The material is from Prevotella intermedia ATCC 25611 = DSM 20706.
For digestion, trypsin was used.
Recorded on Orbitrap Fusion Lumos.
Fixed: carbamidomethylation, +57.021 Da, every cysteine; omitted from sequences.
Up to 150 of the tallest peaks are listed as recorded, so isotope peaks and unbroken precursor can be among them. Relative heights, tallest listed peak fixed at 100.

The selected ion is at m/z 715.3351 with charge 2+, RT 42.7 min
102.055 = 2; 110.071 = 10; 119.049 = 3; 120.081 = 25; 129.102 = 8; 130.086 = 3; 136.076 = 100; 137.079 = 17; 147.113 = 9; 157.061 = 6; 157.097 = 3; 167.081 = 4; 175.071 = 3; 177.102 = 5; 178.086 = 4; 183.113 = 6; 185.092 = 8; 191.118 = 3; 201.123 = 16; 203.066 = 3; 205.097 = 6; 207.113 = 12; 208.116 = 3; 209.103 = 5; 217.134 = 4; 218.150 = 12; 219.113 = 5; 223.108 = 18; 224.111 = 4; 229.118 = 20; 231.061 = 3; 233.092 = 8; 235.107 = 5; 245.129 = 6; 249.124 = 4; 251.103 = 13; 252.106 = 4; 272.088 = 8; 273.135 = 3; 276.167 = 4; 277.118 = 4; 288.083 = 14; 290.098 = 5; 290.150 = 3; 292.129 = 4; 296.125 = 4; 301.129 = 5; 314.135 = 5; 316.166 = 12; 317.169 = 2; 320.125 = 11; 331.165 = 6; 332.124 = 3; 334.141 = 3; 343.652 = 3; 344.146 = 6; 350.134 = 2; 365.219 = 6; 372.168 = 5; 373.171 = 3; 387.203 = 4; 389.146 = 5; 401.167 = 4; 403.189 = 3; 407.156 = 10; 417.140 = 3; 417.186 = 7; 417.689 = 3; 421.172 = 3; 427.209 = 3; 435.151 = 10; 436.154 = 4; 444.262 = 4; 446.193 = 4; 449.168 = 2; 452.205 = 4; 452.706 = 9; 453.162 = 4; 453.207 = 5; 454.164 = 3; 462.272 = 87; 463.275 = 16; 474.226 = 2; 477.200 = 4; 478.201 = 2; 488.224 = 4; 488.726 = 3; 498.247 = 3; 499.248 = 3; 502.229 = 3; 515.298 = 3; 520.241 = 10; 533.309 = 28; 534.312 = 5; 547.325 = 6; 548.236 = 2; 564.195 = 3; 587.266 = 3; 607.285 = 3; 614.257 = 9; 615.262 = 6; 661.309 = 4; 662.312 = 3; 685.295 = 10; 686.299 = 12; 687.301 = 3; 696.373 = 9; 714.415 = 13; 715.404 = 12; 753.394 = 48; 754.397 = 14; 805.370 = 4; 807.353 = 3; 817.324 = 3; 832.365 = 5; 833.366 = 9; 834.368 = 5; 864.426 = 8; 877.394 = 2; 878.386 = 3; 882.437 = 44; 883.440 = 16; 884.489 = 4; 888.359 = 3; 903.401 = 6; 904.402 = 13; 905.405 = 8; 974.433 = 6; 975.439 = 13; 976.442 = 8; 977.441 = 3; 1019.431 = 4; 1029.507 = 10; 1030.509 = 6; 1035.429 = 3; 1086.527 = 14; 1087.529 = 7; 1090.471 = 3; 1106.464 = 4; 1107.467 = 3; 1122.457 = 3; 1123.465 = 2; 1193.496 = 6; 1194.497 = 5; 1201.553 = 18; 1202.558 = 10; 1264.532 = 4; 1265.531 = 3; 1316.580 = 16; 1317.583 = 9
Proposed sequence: IDDGFEGYAPFAK [99%]
Modifications: none
Calculated monoisotopic mass: 1428.6561 Da
Cleavages seen: 12 of 12
Precursor neutral mass: 1428.656 Da
Order taken from the database: none
Peak labels: {"136.076": "imm. Y", "462.272": "y4", "753.394": "y7", "882.437": "y8", "533.309": "y5", "120.081": "imm. F", "229.118": "b2", "1201.553": "y11", "137.079": "imm. Y isotope", "463.275": "y4 isotope", "883.440": "y8 isotope", "1316.580": "y12", "201.123": "a2", "288.083": "int. DDG", "1086.527": "y10", "754.397": "y7 isotope", "207.113": "int. YA-CO", "218.150": "y2", "316.166": "int. APF", "320.125": "int. DGF", "435.151": "int. DDGF", "520.241": "a5", "1202.558": "y11 isotope", "1029.507": "y9", "147.113": "y1", "696.373": "y6", "1317.583": "y12 isotope", "864.426": "y8-H2O", "129.102": "y1-H2O", "1087.529": "y10 isotope", "344.146": "b3", "205.097": "int. GF", "365.219": "y3", "245.129": "int. PF", "1030.509": "y9 isotope", "534.312": "y5 isotope", "235.107": "int. YA", "219.113": "int. FA", "177.102": "int. GF-CO", "277.118": "int. FE", "401.167": "b4", "292.129": "int. GYA", "444.262": "y4-H2O", "249.124": "int. FE-CO", "436.154": "int. DDGF isotope", "387.203": "int. APFA", "217.134": "int. PF-CO", "130.086": "y1-NH3", "203.066": "int. DD-CO", "231.061": "int. DD", "334.141": "int. GFE", "191.118": "int. FA-CO", "373.171": "a4", "208.116": "int. YA-CO isotope", "332.124": "int. EGY-H2O", "421.172": "int. EGYA", "548.236": "b5", "350.134": "int. EGY", "449.168": "int. DGFE", "317.169": "int. APF isotope", "102.055": "imm. E"}